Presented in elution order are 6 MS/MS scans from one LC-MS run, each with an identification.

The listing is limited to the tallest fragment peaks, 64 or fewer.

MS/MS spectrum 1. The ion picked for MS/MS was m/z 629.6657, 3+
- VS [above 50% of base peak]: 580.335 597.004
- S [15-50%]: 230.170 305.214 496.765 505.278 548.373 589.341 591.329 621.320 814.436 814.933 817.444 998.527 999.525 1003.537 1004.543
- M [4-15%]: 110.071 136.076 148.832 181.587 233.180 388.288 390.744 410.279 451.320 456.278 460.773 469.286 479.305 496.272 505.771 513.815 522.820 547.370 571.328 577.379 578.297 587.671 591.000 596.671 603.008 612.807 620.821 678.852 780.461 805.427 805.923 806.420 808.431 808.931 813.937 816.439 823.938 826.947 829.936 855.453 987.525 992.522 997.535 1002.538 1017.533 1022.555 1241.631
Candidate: (+304.21)-RYRNDYS(+79.97)PK(+304.21)
Assignment confidence: 0.98
Precursor error: +3.0 ppm
Bonds covered: 4 of 8
What each peak is: 451.320 y(1) | 548.373 y(2) | 390.744 b(3) 2+ | 505.278 b(5) 2+ | 780.461 y(4)-H3PO4 | 992.522 b(5)-NH3 | 496.272 b(5)-H2O 2+ | 496.765 b(5)-NH3 2+ | 578.297 b(6)-NH3 2+ | 1241.631 b(7)-H3PO4 | 621.320 b(7)-H3PO4 2+ | 597.004 precursor-H3PO4 3+ | 136.076 imm Y | 305.214 intact tag

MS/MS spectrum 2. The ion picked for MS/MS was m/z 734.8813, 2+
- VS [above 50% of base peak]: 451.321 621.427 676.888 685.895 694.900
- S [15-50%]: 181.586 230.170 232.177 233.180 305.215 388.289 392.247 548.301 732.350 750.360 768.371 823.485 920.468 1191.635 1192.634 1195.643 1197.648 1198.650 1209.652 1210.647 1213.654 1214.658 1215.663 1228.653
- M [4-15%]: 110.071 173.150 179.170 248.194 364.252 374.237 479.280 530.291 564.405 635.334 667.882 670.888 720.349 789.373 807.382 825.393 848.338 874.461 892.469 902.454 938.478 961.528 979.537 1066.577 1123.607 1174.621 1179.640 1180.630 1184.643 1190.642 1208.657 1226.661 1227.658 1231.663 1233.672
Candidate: (+304.21)-SSS(+79.97)SDGIK(+304.21)
Assignment confidence: 0.95
Precursor error: +0.9 ppm
Bonds covered: 6 of 7
What each peak is: 451.321 y(1) | 564.405 y(2) | 621.427 y(3) | 823.485 y(5) | 392.247 b(1) | 479.280 b(2) | 848.338 b(5) | 979.537 y(7)-H3PO4 | 548.301 b(3)-H3PO4 | 635.334 b(4)-H3PO4 | 750.360 b(5)-H3PO4 | 807.382 b(6)-H3PO4 | 920.468 b(7)-H3PO4 | 364.252 a(1) | 685.895 precursor-H3PO4 2+ | 305.215 intact tag

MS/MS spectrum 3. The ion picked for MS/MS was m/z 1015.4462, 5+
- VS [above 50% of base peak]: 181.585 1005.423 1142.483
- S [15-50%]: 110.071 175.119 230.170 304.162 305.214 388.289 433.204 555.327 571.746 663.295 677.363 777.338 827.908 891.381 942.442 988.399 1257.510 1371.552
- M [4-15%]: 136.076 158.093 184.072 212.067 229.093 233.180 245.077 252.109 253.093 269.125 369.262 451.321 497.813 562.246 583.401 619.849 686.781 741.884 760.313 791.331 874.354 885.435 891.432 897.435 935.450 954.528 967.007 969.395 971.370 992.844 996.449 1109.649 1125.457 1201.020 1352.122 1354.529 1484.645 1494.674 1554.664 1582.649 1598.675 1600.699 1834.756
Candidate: (+304.21)-K(+304.21)EQDEDEGDNDEEDK(+304.21)NS(+79.97)NNNYNLNDHNNNTEEER
Assignment confidence: 0.85
Runners-up: (+304.21)-K(+304.21)EQDEDEGDNDEEDK(+304.21)NSNNNY(+79.97)NLNDHNNNTEEER - 0.10
Too few site-determining ions to place the modification firmly.
Precursor error: +1.5 ppm
Bonds covered: 21 of 33
What each peak is (top candidate): 175.119 y(1) | 304.162 y(2) | 433.204 y(3) | 562.246 y(4) | 663.295 y(5) | 777.338 y(6) | 891.381 y(7) | 1005.423 y(8) | 1142.483 y(9) | 571.746 y(9) 2+ | 1257.510 y(10) | 1371.552 y(11) | 1484.645 y(12) | 1598.675 y(13) | 369.262 b(1) 2+ | 497.813 b(3) 2+ | 1109.649 b(4) | 555.327 b(4) 2+ | 619.849 b(5) 2+ | 677.363 b(6) 2+ | 741.884 b(7) 2+ | 827.908 b(9) 2+ | 942.442 b(11) 2+ | 158.093 y(1)-NH3 | 760.313 y(6)-NH3 | 874.354 y(7)-NH3 | 988.399 y(8)-NH3 | 1125.457 y(9)-NH3 | 1354.529 y(11)-NH3 | 791.331 y(13)-NH3 2+ | 229.093 NN internal | 245.077 DE internal | 252.109 HN internal | 253.093 DH internal | 110.071 imm H | 136.076 imm Y | 305.214 intact tag

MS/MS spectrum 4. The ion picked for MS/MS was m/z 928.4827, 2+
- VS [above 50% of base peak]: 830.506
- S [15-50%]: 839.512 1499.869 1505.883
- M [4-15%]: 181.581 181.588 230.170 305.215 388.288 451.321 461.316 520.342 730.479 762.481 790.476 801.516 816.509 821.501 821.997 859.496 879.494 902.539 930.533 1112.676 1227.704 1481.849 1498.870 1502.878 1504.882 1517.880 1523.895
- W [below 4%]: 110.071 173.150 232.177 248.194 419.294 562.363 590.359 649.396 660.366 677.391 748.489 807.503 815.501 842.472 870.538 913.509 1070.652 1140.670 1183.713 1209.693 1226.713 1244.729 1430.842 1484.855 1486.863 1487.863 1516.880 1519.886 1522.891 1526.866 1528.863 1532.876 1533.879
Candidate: (+304.21)-RESLS(+79.97)APIS(+79.97)K(+304.21)
Assignment confidence: 0.99
Precursor error: +0.3 ppm
Bonds covered: 5 of 9
What each peak is: 451.321 y(1) | 461.316 b(1) | 590.359 b(2) | 677.391 b(3) | 790.476 b(4) | 520.342 y(2)-H3PO4 | 730.479 y(4)-H3PO4 | 801.516 y(5)-H3PO4 | 660.366 b(3)-NH3 | 859.496 b(5)-H3PO4 | 930.533 b(6)-H3PO4 | 1140.670 b(8)-H3PO4 | 562.363 a(2) | 649.396 a(3) | 762.481 a(4) | 879.494 precursor-H3PO4 2+ | 305.215 intact tag

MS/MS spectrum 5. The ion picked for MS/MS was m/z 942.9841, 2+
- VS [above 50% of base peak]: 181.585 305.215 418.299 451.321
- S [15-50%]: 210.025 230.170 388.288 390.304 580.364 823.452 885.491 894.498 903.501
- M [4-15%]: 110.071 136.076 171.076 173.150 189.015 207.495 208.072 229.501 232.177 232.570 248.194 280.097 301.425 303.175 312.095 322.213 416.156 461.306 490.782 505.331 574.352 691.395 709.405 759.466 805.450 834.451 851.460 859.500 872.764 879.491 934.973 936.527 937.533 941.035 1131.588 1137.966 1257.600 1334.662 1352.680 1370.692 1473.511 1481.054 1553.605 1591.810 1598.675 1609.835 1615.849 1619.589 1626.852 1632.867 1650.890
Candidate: (+304.21)-ISS(+79.97)NYINEEK(+304.21)
Assignment confidence: 0.98
Precursor error: +0.5 ppm
Bonds covered: 7 of 9
What each peak is: 451.321 y(1) | 580.364 y(2) | 709.405 y(3) | 823.452 y(4) | 936.527 y(5) | 418.299 b(1) | 505.331 b(2) | 691.395 y(3)-H2O | 574.352 b(3)-H3PO4 | 851.460 b(5)-H3PO4 | 390.304 a(1) | 136.076 imm Y | 305.215 intact tag

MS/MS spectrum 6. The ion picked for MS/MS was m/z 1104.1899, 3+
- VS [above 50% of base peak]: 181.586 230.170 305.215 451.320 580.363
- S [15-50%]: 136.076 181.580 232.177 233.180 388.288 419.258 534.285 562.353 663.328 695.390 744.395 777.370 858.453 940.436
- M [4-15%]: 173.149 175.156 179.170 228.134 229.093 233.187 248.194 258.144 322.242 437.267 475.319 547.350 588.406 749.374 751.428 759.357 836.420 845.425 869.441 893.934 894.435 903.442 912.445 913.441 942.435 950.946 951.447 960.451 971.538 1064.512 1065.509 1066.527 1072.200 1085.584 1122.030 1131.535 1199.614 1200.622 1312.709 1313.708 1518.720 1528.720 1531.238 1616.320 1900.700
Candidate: (+304.21)-NDENYK(+304.21)NS(+79.97)DDDINNIYDEK(+304.21)
Assignment confidence: 0.99
Precursor error: -0.5 ppm
Bonds covered: 13 of 18
What each peak is: 451.320 y(1) | 580.363 y(2) | 695.390 y(3) | 858.453 y(4) | 971.538 y(5) | 1085.584 y(6) | 1199.614 y(7) | 1312.709 y(8) | 419.258 b(1) | 534.285 b(2) | 663.328 b(3) | 777.370 b(4) | 940.436 b(5) | 562.353 y(2)-H2O | 759.357 b(4)-H2O | 950.946 b(11)-H3PO4 2+ | 1064.512 b(13)-H3PO4 2+ | 749.374 a(4) | 912.445 a(5) | 228.134 IN internal | 229.093 NN internal | 547.350 K(+304.21)N internal | 136.076 imm Y | 305.215 intact tag | 913.441 a(5) iso1 | 951.447 b(11)-H3PO4 2+ iso1 | 1200.622 y(7) iso1

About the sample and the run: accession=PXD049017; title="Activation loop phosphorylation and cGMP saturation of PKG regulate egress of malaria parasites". Species sampled: Plasmodium falciparum 3D7. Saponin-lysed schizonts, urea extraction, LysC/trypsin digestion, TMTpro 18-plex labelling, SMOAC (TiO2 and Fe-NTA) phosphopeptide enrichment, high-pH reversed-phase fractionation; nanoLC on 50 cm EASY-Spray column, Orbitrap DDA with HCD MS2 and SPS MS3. The sample: strain: 3D7; material: schizonts; treatment: compound 2 for 2 h then washout for 15 min; extract: phosphopeptides (SMOAC TiO2 and Fe-NTA), high pH reversed-phase fraction; tmt mix: PKG-GFP control, pkg T695A and pkg T695E lines (rapamycin treated), 3 biological x 2 technical replicates; fraction: 4. Enzyme used for proteolysis: trypsin. Acquisition: HCD on Orbitrap Eclipse.